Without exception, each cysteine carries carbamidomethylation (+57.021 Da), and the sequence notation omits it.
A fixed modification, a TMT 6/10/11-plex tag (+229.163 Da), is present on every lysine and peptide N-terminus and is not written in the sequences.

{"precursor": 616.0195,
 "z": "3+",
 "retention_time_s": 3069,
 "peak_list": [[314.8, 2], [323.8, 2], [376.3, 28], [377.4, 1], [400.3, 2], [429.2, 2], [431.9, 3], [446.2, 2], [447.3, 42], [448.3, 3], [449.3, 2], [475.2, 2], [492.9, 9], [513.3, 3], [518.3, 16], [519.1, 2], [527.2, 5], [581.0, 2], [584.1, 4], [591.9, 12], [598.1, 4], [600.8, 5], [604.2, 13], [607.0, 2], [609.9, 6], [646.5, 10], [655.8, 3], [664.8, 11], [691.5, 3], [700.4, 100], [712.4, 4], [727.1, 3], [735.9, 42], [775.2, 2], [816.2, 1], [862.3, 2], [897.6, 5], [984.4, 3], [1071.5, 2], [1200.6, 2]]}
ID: AVLAQGQSSEQAAK 99%
Chemical formula: C73[13C]8H138N20[15N]2O26
Precursor mass error: +0.3 ppm
Backbone bonds with an ion: 10 of 13
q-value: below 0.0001
Organism: Mus musculus
Precursor neutral mass: 1845.037 Da
Assigned peaks: y4^2 = 323.8 | y1 = 376.3 | y1+i = 377.4 | b2 = 400.3 | y6^2 = 431.9 | y2 = 447.3 | y2+i = 448.3 | b8^2 = 492.9 | b3 = 513.3 | y3 = 518.3 | y3+i = 519.1 | b9-18^2 = 527.2 | b10-18^2 = 591.9 | b10^2 = 600.8 | y4 = 646.5 | b11-18^2 = 655.8 | b11^2 = 664.8 | b12-18^2 = 691.5 | b12^2 = 700.4 | b5 = 712.4 | b13^2 = 735.9 | b7 = 897.6 | b8 = 984.4 | b9 = 1071.5 | b10 = 1200.6

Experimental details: Sample source (organism): Mus musculus. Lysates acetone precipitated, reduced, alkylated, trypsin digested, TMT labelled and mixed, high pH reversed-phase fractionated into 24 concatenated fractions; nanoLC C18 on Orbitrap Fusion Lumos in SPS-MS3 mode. Enzymatic digestion was performed using trypsin. Note that fragmentation was by CID. Low-resolution MS/MS; allow 0.5 m/z on fragment masses.